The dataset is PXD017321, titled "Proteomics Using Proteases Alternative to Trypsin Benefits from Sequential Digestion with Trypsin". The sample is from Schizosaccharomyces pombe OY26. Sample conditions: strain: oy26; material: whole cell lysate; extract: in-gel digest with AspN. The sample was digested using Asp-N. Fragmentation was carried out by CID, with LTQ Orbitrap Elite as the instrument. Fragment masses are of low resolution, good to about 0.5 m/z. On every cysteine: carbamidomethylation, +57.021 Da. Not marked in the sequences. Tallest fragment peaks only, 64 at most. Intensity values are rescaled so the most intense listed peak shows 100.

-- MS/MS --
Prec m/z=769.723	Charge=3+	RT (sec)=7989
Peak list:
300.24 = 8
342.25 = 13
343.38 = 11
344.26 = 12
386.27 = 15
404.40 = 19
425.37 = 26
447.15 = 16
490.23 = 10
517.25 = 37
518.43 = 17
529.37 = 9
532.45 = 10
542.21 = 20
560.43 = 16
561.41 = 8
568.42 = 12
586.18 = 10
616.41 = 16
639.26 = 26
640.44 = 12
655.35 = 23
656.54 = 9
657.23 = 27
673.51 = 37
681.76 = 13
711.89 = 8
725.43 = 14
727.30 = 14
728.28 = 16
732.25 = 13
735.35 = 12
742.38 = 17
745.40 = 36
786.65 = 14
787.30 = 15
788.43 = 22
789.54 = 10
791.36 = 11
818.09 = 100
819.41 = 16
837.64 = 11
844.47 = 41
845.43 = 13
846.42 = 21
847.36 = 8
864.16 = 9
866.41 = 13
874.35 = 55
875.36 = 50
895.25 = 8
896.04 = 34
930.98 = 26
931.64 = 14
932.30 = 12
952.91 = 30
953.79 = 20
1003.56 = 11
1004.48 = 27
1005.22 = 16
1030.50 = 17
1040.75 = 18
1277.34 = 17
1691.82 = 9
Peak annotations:
| m/z | ion |
|---|---|
| 517.25 | y4+ |
| 616.41 | y5+ |
| 745.40 | y6+ |
| 844.47 | y7+ |
| 1030.50 | y8+ |
| 711.89 | y11++ |
| 818.09 | y13++ |
| 874.35 | y14++ |
| 930.98 | y15++ |
| 1004.48 | y16++ |
| 300.24 | b3+ |
| 447.15 | b4+ |
| 560.43 | b5+ |
| 673.51 | b6+ |
| 788.43 | b7+ |
| 639.26 | b11++ |
| 732.25 | b12++ |
| 1691.82 | b14+ |
| 846.42 | b14++ |
| 896.04 | b15++ |
| 542.21 | b5-H2O+ |
| 655.35 | b6-H2O+ |
| 837.64 | b14-H2O++ |
| 518.43 | y4+ 13C |
| 656.54 | b6-H2O+ 13C |
| 789.54 | b7+ 13C |
| 845.43 | y7+ 13C |
ID: DIAFLLDPDNYWVEVIEQK, 99%
Formula: C108H159N23O33; Explained intensity: 54%; Source protein: Lactoylglutathione lyase (glo1, Q09751); Species: Schizosaccharomyces pombe; Neutral mass: 2306.147 Da; Order not fixed by the main ion series: D1-A3, D9-Y11, I16-K19